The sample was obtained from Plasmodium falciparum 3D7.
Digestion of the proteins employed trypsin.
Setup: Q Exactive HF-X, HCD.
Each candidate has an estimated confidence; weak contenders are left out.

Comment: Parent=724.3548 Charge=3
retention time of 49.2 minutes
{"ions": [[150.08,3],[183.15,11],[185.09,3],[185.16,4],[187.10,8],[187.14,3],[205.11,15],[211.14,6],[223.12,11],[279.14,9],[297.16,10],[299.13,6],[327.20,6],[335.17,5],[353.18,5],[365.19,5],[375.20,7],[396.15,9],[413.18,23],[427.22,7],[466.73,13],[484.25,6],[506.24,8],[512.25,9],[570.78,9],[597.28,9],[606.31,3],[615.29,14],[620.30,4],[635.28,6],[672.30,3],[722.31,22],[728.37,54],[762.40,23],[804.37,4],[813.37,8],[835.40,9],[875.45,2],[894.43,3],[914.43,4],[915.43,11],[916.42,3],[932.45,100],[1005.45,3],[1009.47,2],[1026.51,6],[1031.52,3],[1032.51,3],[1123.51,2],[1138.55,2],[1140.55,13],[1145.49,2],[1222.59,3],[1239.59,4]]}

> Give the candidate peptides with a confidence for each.
LNHSYIPSNNVPLSEMNNK (0.99)

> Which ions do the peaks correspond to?
int. IP-28: 183.15
int. PS: 185.09
int. IP: 211.14
int. PSN: 299.13
b3: 365.19
y3: 375.20
int. PSNN: 413.18
int. PLSE: 427.22
y8(2+): 466.73
y4: 506.24
int. PSNNV: 512.25
b10(2+): 570.78
b5-18: 597.28
b5: 615.29
b11(2+): 620.30
y5: 635.28
int. PLSEMN: 672.30
y6: 722.31
b6: 728.37
y7: 835.40
y8-18: 914.43
y8-17: 915.43
y8: 932.45
b9-17: 1009.47
b9: 1026.51
y9: 1031.52
b10-17: 1123.51
b10: 1140.55
b11-17: 1222.59

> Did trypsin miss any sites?
No missed cleavages.